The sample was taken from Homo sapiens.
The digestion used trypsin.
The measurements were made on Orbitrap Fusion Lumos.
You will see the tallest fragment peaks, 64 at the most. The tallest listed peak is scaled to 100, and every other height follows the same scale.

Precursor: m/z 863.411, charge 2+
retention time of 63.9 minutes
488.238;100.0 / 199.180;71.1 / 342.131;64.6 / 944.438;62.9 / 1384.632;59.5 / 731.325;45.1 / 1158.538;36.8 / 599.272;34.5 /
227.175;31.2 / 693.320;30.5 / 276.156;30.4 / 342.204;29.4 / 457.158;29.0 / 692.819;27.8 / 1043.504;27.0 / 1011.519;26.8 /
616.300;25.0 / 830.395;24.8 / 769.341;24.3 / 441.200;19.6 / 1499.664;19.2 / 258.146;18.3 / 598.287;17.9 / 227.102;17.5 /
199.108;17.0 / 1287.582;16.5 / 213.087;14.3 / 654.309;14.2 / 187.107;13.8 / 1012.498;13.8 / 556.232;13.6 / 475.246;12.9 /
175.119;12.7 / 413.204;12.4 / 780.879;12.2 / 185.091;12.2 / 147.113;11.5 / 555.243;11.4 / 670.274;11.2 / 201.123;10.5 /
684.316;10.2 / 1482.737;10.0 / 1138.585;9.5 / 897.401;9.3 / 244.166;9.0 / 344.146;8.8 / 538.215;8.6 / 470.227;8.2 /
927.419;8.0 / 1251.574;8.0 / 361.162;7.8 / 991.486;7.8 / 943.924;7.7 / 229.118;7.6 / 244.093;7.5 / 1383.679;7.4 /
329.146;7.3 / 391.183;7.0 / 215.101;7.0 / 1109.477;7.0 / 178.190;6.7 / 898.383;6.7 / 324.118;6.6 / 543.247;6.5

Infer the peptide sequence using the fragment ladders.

For the precursor at m/z 863.411 in charge state 2+, the neutral mass is 1724.807 Da.

y series from the C-terminal end, starting value H2O + H+ (19.018):
y1 147.113: +128.095 = K
y2 276.156: +129.043 = E
y3 391.183: +115.027 = D
y4 488.238: +97.055 = P
y5 616.300: +128.062 = Q
y6 731.325: +115.025 = D
y7 830.395: +99.070 = V
y8 944.438: +114.043 = N
y9 1043.504: +99.066 = V
y10 1158.538: +115.034 = D
y11 1287.582: +129.044 = E
y12 1384.632: +97.050 = P
y13 1499.664: +115.032 = D
Difference between MH+ and the last y ion: 226.15 = maybe L/I + L/I

We read the b series from the N-terminus, starting from a proton (1.007):
b2 227.175: +226.168 = maybe L/I + L/I
b3 342.204: +115.029 = D

Sequence with mass gaps: {226.168}DPEDVNVDQPDEK.

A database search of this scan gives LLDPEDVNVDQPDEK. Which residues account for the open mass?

LL accounts for the 226.168 gap (calc. 226.168).
The whole peptide comes to 1724.810 Da, against 1724.807 measured.

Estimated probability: 99%
Peak identities: 147.11 is y1, 185.09 is internal DP-CO, 199.11 is internal PE-CO, 199.18 is a2, 201.12 is internal LD-CO, 213.09 is internal DP, 227.10 is internal PE, 227.18 is b2, 229.12 is internal LD, 244.09 is internal DQ, 258.15 is y2-H2O, 276.16 is y2, 329.15 is internal DVN, 342.13 is internal DPE, 342.20 is b3, 344.15 is internal EDV, 391.18 is y3, 441.20 is internal PEDV, 457.16 is internal DPED, 470.23 is y4-H2O, 488.24 is y4, 555.24 is internal PEDVN, 598.29 is y5-H2O, 599.27 is y5-NH3, 616.30 is y5, 654.31 is internal PEDVNV, 684.32 is y12-NH3++, 692.82 is y12++, 693.32 is y12++ iso1, 731.33 is y6, 830.40 is y7, 927.42 is y8-NH3, 944.44 is y8, 1043.50 is y9, 1158.54 is y10, 1287.58 is y11, 1384.63 is y12, 1499.66 is y13